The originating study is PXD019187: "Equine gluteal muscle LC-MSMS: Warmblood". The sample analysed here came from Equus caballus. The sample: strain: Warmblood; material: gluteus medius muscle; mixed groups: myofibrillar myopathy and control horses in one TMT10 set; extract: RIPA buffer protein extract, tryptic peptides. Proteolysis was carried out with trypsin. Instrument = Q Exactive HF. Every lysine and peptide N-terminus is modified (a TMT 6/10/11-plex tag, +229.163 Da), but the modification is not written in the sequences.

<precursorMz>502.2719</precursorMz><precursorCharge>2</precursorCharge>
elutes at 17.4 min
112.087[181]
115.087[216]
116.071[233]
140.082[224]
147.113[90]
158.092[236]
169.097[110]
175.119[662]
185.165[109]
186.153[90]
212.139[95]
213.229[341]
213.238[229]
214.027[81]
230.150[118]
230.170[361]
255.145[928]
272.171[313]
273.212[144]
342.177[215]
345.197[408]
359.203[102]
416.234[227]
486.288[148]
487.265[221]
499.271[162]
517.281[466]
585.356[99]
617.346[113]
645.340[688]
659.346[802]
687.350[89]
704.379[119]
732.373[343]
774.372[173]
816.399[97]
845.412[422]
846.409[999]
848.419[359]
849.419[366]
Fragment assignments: y1 at 175.119, y2 at 272.171, y3 at 359.203, y4 at 487.265, y6 at 659.346, b1 at 345.197, b2 at 416.234, b3 at 517.281, b4 at 645.340, b5 at 732.373, y1-NH3 at 158.092, y2-NH3 at 255.145, y3-NH3 at 342.177, b3-H2O at 499.271, a4 at 617.346, a5 at 704.379, imm(R-NH3) at 112.087, cleaved tag at 230.170
Suggested sequence: DATQSPR
Confidence in the match: 99%
Modified residues: only the fixed ones | Backbone bonds with an ion: 6 of 6 | Order taken from the database: none